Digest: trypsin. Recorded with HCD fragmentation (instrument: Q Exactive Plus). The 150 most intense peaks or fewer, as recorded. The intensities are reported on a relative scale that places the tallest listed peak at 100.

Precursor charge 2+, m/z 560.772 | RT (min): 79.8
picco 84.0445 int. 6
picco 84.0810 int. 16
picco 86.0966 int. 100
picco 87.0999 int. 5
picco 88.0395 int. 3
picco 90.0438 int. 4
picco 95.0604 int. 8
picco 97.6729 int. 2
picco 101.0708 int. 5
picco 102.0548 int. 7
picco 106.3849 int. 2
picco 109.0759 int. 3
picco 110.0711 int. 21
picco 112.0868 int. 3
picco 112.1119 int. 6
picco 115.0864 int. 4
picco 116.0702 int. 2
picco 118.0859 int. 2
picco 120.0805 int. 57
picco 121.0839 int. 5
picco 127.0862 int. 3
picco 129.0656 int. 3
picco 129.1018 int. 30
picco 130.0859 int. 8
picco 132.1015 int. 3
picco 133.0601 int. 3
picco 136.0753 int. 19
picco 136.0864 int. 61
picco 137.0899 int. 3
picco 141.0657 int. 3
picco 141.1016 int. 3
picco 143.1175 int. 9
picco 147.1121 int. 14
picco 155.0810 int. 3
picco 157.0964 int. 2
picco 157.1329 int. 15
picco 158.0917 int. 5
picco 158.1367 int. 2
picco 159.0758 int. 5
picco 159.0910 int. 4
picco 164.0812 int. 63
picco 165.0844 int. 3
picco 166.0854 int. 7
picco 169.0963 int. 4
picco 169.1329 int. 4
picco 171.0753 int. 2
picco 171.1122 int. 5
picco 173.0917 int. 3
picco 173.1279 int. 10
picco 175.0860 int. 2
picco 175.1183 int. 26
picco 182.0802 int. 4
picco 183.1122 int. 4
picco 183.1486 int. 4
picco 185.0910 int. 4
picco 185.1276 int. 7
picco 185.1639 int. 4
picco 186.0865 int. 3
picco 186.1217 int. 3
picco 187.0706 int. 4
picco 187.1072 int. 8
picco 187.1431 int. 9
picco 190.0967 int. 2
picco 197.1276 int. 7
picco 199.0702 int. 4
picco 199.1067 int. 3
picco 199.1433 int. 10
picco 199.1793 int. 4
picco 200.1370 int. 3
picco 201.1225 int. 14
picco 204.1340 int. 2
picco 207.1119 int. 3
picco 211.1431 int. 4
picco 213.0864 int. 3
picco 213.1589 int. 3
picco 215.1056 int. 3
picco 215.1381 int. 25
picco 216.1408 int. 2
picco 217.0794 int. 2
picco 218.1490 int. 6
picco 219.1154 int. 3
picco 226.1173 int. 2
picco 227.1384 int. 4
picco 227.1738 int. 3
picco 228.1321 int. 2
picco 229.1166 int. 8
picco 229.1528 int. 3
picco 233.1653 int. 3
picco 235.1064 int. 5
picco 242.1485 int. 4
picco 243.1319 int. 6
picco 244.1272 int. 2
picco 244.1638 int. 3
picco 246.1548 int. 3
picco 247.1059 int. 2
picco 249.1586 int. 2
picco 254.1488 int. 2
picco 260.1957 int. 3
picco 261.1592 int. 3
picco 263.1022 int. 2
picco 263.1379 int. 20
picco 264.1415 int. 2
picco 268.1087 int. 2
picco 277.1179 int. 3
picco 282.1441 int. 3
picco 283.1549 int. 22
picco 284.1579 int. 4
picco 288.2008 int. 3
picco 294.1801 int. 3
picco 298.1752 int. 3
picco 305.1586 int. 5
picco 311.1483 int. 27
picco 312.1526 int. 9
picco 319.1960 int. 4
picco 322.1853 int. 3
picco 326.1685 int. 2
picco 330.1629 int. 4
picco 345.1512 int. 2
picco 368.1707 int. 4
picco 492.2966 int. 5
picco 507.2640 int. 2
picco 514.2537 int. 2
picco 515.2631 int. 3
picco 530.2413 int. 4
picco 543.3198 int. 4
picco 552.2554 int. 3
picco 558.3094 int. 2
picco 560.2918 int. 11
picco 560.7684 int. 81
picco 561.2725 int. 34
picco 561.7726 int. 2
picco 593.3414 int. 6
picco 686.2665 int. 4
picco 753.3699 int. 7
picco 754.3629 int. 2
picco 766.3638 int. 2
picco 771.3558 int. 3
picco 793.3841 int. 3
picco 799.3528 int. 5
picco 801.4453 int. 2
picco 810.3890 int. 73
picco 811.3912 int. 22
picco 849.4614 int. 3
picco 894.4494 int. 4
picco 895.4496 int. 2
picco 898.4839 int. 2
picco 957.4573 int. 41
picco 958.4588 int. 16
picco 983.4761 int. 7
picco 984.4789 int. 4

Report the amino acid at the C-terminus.
R = arginine.

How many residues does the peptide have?
9 amino acid residues.

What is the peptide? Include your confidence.
* (+26.02)-HFGC(+57.02)TGIFR: 85%

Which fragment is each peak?
mz,ion
175.1183,y1
322.1853,y2
593.3414,y5
753.3699,y6
810.3890,y7
957.4573,y8
164.0812,b1
311.1483,b2
368.1707,b3
686.2665,b6
799.3528,b7
158.0917,y1-NH3
305.1586,y2-NH3
136.0864,a1
283.1549,a2
771.3558,a7
552.2554,precursor-NH3^2
560.7684,precursor^2
141.0657,internal-TG-H2O
143.1175,internal-GI-CO
159.0758,internal-TG
171.1122,internal-GI
233.1653,internal-IF-CO
261.1592,internal-IF
86.0966,immonium L/I
110.0711,immonium H
112.0868,immonium R-NH3
120.0805,immonium F
87.0999,immonium L/I+i
121.0839,immonium F+i
137.0899,a1+i
165.0844,b1+i
284.1579,a2+i
312.1526,b2+i
561.2725,precursor^2+i
561.7726,precursor^2+2i
811.3912,y7+i
958.4588,y8+i

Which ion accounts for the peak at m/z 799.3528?
The signal at m/z 799.3528 is annotated b7: the first 7 residues (HFGCTGI), charge 1+.

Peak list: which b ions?
b1, b2, b3, b6 and b7.

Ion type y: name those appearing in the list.
y1, y2, y5, y6, y7 and y8.